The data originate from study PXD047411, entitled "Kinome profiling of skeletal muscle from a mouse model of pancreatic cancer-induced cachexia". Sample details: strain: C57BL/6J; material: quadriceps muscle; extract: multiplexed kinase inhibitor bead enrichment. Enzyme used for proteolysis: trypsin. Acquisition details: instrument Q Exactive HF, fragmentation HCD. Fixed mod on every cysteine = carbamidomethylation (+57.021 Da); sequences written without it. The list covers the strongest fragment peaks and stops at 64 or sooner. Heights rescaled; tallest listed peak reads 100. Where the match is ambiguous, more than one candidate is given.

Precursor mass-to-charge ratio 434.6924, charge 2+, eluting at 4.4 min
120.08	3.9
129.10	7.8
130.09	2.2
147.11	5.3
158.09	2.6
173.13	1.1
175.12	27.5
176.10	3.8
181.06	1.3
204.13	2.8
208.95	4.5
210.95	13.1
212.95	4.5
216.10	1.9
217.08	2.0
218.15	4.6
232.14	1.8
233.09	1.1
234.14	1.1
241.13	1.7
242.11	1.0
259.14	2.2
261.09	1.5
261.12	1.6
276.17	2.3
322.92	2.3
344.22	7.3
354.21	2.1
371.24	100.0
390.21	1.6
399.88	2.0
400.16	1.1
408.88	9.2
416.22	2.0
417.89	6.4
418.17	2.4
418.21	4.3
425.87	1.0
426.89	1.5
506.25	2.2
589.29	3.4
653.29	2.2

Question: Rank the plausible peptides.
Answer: SQM(ox)TETR
Estimated probability: 95%
Other candidates: none

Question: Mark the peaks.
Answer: [(175.12, "y1"), (276.17, "y2"), (506.25, "y4"), (653.29, "y5"), (216.10, "b2"), (158.09, "y1-NH3"), (259.14, "y2-NH3"), (589.29, "y5-CH4SO")]